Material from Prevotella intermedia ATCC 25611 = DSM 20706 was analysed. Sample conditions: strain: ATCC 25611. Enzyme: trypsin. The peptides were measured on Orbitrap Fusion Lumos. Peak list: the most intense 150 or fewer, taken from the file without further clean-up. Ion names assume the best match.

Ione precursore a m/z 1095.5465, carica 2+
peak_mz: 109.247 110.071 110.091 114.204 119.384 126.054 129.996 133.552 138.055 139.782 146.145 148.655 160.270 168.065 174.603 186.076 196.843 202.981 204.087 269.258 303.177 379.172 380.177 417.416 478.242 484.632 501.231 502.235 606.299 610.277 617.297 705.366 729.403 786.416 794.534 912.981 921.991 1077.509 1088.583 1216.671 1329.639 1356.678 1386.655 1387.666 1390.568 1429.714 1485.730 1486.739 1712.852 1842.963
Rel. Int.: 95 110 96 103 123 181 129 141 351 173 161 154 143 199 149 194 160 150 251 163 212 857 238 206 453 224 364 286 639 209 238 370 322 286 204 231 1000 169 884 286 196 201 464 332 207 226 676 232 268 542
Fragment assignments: none made
Ranking: no peptide assigned